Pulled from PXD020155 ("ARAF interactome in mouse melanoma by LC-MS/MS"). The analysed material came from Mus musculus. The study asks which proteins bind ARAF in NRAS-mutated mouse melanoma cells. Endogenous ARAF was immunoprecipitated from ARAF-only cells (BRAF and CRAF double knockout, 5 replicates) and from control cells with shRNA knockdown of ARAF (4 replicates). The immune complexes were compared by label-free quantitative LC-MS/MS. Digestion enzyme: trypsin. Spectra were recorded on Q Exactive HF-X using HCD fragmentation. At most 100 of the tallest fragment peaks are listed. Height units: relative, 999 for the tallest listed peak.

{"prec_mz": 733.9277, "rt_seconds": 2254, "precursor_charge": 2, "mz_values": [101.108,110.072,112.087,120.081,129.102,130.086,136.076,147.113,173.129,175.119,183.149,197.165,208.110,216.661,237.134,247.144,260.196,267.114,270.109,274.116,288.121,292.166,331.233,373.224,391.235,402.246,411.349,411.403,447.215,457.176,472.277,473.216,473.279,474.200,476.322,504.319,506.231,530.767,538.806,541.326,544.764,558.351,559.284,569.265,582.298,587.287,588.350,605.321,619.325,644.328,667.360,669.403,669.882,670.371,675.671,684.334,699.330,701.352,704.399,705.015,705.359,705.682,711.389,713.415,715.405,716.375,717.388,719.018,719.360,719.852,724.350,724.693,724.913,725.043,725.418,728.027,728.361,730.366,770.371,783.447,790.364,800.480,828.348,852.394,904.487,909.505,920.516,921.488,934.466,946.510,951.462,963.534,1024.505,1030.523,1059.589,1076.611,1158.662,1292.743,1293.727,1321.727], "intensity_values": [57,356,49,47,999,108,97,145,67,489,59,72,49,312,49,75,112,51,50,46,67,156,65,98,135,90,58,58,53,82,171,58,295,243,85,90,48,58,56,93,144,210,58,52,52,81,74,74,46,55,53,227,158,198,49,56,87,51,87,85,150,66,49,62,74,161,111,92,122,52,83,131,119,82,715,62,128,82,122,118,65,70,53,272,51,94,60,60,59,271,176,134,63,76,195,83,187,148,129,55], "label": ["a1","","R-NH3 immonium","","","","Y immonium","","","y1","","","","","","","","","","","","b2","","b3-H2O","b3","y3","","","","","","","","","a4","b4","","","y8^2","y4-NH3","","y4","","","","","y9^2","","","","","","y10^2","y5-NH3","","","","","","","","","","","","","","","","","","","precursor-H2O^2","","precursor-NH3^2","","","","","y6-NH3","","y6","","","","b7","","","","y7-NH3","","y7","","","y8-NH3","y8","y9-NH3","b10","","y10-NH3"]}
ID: KYVIYIERVQR [0.99]
Mods: none | Theoretical neutral mass: 1465.8405 Da | Precursor error: +0.2 ppm | Intensity explained: 36% | Bonds covered: 8 of 10 | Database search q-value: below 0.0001 | Measured neutral mass: 1465.841 Da